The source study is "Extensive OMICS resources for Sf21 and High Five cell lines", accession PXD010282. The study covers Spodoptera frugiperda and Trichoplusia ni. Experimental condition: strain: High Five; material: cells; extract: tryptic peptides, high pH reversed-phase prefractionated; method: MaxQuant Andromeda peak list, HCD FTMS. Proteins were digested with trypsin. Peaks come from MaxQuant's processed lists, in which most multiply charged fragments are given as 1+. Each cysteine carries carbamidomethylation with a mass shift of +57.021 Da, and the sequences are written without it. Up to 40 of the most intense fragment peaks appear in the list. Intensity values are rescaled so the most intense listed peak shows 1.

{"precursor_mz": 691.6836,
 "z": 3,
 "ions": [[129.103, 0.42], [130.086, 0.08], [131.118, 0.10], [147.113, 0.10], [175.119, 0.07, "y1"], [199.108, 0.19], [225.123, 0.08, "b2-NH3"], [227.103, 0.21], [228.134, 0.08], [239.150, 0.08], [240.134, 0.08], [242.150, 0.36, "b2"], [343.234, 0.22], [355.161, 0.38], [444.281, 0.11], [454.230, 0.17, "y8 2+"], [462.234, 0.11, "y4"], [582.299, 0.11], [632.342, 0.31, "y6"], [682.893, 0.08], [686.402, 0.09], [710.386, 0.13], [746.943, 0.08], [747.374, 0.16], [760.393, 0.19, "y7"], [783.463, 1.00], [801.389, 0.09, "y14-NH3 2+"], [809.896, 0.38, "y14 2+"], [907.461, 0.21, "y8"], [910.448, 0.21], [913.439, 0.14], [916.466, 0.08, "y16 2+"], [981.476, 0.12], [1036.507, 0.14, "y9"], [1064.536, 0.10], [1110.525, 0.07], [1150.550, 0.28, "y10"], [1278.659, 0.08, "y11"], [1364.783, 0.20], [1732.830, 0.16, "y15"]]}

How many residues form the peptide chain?
18 residues.

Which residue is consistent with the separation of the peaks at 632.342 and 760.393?
The interval measures 128.051 and matches glutamine (Q), residue mass 128.059.

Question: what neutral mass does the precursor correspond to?
Mass (neutral) 2072.029 Da, computed as (m/z − 1.00728) × 3.

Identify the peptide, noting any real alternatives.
{"LQVNPENKNEFQGLSAER": "99%"}

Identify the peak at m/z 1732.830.
It is y15 at m/z 1732.830: the last 15 residues (NPENKNEFQGLSAER), charge 1+.

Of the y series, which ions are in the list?
y1, y4, y6, y7, y8, y9, y10, y11, y14, y15 and y16.

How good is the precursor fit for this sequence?
Theoretical m/z 691.6835; mass error +0.1 ppm.

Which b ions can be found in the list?
b2.